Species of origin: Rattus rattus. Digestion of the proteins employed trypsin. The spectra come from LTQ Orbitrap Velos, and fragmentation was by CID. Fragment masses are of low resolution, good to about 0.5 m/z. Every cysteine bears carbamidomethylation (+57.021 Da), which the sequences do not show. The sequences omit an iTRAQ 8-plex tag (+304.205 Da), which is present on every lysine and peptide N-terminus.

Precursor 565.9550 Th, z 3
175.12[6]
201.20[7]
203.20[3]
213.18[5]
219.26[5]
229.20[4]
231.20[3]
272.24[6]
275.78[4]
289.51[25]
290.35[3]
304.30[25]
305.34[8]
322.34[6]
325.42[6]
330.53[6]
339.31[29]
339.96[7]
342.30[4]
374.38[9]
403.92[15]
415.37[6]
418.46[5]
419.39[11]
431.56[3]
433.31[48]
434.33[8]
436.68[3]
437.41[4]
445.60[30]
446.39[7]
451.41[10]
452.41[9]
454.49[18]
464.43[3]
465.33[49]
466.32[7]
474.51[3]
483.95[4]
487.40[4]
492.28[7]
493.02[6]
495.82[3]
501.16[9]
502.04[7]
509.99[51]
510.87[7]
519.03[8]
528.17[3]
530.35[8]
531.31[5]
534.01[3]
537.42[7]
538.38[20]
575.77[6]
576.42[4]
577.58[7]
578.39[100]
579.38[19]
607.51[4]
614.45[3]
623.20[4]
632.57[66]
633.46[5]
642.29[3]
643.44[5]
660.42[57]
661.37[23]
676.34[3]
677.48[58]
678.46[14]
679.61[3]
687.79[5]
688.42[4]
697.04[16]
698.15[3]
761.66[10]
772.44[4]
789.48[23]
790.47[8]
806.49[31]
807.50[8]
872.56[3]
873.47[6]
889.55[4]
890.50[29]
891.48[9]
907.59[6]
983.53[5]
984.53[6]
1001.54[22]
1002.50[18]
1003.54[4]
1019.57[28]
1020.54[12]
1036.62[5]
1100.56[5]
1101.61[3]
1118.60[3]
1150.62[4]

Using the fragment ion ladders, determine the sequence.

The neutral mass of the precursor (m/z 565.9550, 3+) is 1694.843 Da.

Series: y; read from: C-terminus; start: water plus a proton (19.018):
y1 175.12: +156.10 = R
y2 304.30: +129.18 = E
y3 433.31: +129.01 = E
y5 660.42: +227.11 = perhaps A + R, or L/I + N, or Q + V (order unknown)
y6 789.48: +129.06 = E
y7 890.50: +101.02 = T
y8 1019.57: +129.07 = E
y9 1118.60: +99.03 = V
Intact peptide (MH+) less the final y ion: 577.25 = perhaps C(+57.02) + L/I, or S + W, after taking off the terminal +304.21 (order unknown)

Here is the b series, read from the N-terminus and starting from a proton (1.007):
b1 465.33: +464.32 = C(+57.02) with the terminal +304.21
b2 578.39: +113.06 = L/I
b3 677.48: +99.09 = V
b4 806.49: +129.01 = E
b5 907.59: +101.10 = T
b6 1036.62: +129.03 = E
b7 1150.62: +114.00 = N

Between the cleavages of b 1150.62 and y 433.31, by the precursor mass: 112.93 = L/I

CIVETENLEER, calculated mass 1694.845 Da, is the peptide that was matched. These steps cannot tell L from I.

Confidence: very strong
Fragment ions:
578.39 b2
632.57 b8 2+
677.48 b3
660.42 y5
509.99 b6-H2O 2+ or y8 2+
465.33 b1
433.31 y3
806.49 b4
445.60 y7 2+ or b5-H2O 2+
890.50 y7
339.31 b3 2+
1019.57 y8
304.30 y2
661.37 y5 isotope
789.48 y6
1001.54 y8-H2O
579.38 b2 isotope
454.49 b5 2+
1002.50 y8-H2O isotope
697.04 b9 2+
403.92 b4 2+
678.46 b3 isotope
1020.54 y8 isotope
761.66 b10 2+
891.48 y7 isotope
434.33 y3 isotope
807.50 b4 isotope
790.47 y6 isotope
466.32 b1 isotope
175.12 y1
907.59 b5
1036.62 b6
889.55 b5-H2O
1150.62 b7
1118.60 y9